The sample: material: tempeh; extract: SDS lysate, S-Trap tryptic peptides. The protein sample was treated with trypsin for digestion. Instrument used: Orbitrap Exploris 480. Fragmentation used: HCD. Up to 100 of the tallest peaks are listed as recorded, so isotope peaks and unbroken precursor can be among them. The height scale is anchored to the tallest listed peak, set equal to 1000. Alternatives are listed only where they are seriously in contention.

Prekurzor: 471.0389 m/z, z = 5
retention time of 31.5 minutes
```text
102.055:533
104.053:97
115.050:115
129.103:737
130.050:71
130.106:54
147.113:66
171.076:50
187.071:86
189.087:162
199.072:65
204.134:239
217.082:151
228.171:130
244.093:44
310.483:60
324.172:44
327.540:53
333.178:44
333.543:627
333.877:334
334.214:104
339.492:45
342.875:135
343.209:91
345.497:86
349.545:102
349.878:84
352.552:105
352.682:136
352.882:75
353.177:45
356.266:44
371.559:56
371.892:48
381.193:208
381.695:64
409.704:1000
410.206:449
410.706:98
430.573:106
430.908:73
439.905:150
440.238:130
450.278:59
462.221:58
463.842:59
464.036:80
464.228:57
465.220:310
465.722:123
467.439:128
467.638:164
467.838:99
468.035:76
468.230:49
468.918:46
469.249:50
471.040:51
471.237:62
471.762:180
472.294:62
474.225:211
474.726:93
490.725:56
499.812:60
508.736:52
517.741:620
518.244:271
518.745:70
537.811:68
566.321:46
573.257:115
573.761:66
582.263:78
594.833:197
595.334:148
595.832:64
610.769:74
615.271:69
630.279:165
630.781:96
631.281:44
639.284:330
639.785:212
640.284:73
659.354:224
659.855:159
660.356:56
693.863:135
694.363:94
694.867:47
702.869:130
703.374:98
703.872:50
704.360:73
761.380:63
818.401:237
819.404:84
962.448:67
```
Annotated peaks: y1 at 147.113; y2 at 204.134; y3 at 333.178; y4 at 462.221; y6(2+) at 324.172; y7 at 704.360; y7(2+) at 352.682; y8 at 761.380; y8(2+) at 381.193; y9 at 818.401; y9(2+) at 409.704; y10(2+) at 474.225; y11(2+) at 517.741; y11(3+) at 345.497; y12(2+) at 582.263; y13(2+) at 610.769; y14(2+) at 639.284; b2 at 228.171; b3 at 356.266; b9(2+) at 537.811; b10(2+) at 566.321; b11(2+) at 594.833; b12(2+) at 659.354; b12(3+) at 439.905; b13(2+) at 702.869; b13(3+) at 468.918; y1-18 at 129.103; y10-18(2+) at 465.220; y11-18(2+) at 508.736; y12-18(2+) at 573.257; y14-18(2+) at 630.279; b13-18(2+) at 693.863; precursor-18(5+) at 467.439; precursor-17(5+) at 467.638; precursor(5+) at 471.040; internal GG at 115.050; internal GE at 187.071; internal ES-28 at 189.087; internal ES-18 at 199.072; internal ES at 217.082; internal GGE at 244.093; E immonium at 102.055; M immonium at 104.053; y1-18 13C at 130.106; y8(2+) 13C at 381.695; y9(2+) 13C at 410.206; y9(2+) 13C2 at 410.706; b12(3+) 13C at 440.238; y10-18(2+) 13C at 465.722; precursor-17(5+) 13C at 467.838; precursor-17(5+) 13C2 at 468.035; precursor-17(5+) 13C3 at 468.230; b13(3+) 13C at 469.249; precursor(5+) 13C at 471.237; y10(2+) 13C at 474.726; y11(2+) 13C at 518.244; y11(2+) 13C2 at 518.745; y12-18(2+) 13C at 573.761; b11(2+) 13C at 595.334; b11(2+) 13C2 at 595.832; y14-18(2+) 13C at 630.781; y14-18(2+) 13C2 at 631.281; y14(2+) 13C at 639.785; y14(2+) 13C2 at 640.284; b12(2+) 13C at 659.855; b12(2+) 13C2 at 660.356; b13-18(2+) 13C at 694.363; b13-18(2+) 13C2 at 694.867; b13(2+) 13C at 703.374; b13(2+) 13C2 at 703.872; y9 13C at 819.404
Best hit: VKKPFKNTMGGESEGGGGKEEGK (confidence 0.99)
Modified residues: none; Theoretical neutral mass: 2350.1587 Da; Precursor mass error: -0.3 ppm; Share of listed intensity explained: 78%; Cleavages seen: 15 of 22; Precursor neutral mass: 2350.158 Da